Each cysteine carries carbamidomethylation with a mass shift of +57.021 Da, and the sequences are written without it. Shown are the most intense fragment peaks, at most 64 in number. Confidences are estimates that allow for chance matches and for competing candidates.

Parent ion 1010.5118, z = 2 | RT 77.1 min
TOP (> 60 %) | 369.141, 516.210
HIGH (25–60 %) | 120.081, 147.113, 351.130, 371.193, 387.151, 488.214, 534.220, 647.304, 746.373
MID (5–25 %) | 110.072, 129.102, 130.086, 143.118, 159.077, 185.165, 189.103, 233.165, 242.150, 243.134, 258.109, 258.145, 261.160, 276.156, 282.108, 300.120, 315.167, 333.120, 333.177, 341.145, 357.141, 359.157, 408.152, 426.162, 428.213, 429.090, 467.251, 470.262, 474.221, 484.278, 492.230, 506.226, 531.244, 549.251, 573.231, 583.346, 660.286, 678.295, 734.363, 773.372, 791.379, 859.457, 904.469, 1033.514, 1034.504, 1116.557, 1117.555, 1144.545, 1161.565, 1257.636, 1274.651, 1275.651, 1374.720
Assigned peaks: y3 (333.177), y5 (549.251), y6 (678.295), y7 (791.379), y8 (904.469), y9 (1033.514), y10 (1161.565), y11 (1274.651), b3 (300.120), b4 (387.151), b5 (534.220), b6 (647.304), b7 (746.373), b8 (859.457), b10 (1116.557), y3-H2O (315.167), y5-H2O (531.244), y6-H2O (660.286), y7-H2O (773.372), y10-NH3 (1144.545), b3-H2O (282.108), b4-H2O (369.141), b5-H2O (516.210), a4 (359.157), a5 (506.226), internal FL-CO (233.165), internal LQ (242.150), internal EI (243.134), internal QE (258.109), internal EK (258.145), internal FL (261.160), internal LQE (371.193), internal VLQE (470.262), internal SEEK (474.221), internal LQEI (484.278), immonium F (120.081)
Possible peptides:
  (-17.03)-QSTSFLVLQEILESEEKG: 0.99
Modified residues: cyclisation to pyroglutamate on the N-terminus; Calculated mass: 2019.0048 Da; Error: +2.1 ppm; Residues whose order the peaks leave open: Q1-T3, S14-E15, E16-G18

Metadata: Sampled organism(s): Homo sapiens. The sample: clinical group: histologically normal; time: adult; material: platelets; extract: SDS-PAGE gel protein fractionation; method: gel fractionation, LTQ Orbitrap Velos; fraction: 22. Fragmentation was carried out by HCD.